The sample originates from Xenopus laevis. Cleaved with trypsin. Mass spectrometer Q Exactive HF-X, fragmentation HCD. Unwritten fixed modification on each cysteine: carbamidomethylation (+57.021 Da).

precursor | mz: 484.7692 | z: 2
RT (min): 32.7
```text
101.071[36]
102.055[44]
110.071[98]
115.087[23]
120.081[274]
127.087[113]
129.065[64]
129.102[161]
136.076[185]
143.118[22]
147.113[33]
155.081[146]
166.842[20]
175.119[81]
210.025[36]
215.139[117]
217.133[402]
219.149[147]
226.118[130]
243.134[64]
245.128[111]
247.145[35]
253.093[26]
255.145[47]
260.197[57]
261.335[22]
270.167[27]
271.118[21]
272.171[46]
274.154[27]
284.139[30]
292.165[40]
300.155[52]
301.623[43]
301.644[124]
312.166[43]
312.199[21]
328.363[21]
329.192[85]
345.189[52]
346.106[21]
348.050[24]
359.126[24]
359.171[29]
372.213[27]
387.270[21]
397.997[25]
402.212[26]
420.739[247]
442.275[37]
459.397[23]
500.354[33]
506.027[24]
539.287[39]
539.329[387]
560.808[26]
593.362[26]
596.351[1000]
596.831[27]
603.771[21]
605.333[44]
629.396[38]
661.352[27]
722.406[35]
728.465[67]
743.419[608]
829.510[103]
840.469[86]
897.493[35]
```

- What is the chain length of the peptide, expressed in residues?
  Length: 10 residues.

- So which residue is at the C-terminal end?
  The residue is arginine (R).

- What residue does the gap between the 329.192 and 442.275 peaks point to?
  It works out to 113.083, which fits leucine or isoleucine (L/I) (residue mass 113.084).

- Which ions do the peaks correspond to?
  175.119 y1, 272.171 y2, 329.192 y3, 442.275 y4, 539.329 y5, 270.167 y5++, 596.351 y6, 743.419 y7, 372.213 y7++, 840.469 y8, 420.739 y8++, 897.493 y9, 129.065 b2, 226.118 b3, 255.145 y2-NH3, 312.166 y3-NH3, 101.071 a2, 127.087 int(GP-CO), 155.081 int(GP), 217.133 int(PF-CO), 245.128 int(PF), 359.171 int(GPFG), 120.081 F immonium

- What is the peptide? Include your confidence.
  AGPFGPLGPR
Match confidence: 99%

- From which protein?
  Fibrillar collagen NC1 domain-containing protein (XELAEV_18032976mg, A0A974HDI8), residues 608 to 617 (other genes whose proteins hold it: 2).

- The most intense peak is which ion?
  The ion y6 gives the peak at m/z 596.351; it corresponds to the last 6 residues (GPLGPR), charge 1+.